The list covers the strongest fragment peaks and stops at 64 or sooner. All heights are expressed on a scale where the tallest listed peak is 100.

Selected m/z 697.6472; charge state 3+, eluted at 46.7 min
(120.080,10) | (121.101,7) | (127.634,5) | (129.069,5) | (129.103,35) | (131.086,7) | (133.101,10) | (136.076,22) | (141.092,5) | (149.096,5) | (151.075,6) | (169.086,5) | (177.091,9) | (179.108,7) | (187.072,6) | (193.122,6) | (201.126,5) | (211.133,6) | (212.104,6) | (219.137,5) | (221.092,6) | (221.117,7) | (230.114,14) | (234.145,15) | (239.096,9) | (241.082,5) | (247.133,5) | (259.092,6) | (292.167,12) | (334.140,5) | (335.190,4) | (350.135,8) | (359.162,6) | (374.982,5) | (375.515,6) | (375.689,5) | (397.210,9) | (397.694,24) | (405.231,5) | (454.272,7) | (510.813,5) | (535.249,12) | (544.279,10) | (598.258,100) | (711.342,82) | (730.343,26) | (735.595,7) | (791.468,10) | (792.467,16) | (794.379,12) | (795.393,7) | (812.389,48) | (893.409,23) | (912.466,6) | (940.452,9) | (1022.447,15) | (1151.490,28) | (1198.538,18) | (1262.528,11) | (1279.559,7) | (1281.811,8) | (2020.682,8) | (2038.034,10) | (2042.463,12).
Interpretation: RNPDDITQEEYGEFYKS
Reliability: confident
Modifications: none
Elemental formula: C91H131N23O34
Precursor error: -1.5 ppm
Intensity explained: 67%
Bond coverage: 10 of 16
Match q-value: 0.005
Source protein: Heat shock protein HSP 90-beta (HSP90AB1, P08238)
Order taken from the database: R1-D5, G12-E13, K16-S17
Fragment matches: [(234.145, "y2"), (397.210, "y3"), (544.279, "y4"), (730.343, "y6"), (893.409, "y7"), (1022.447, "y8"), (1151.490, "y9"), (1279.559, "y10"), (598.258, "b5"), (711.342, "b6"), (812.389, "b7"), (940.452, "b8"), (535.249, "b9^2"), (1198.538, "b10"), (1262.528, "y10-17"), (794.379, "b7-18"), (397.694, "b7-18^2"), (187.072, "internal GE"), (212.104, "internal NP"), (221.092, "internal YG"), (230.114, "internal TQ"), (241.082, "internal EE-18"), (259.092, "internal EE"), (292.167, "internal YK"), (334.140, "internal GEF"), (350.135, "internal EYG"), (120.080, "immonium F"), (136.076, "immonium Y")]

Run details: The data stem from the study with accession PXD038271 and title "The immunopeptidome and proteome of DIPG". Source species: Homo sapiens. Enzyme: none (no digestion step).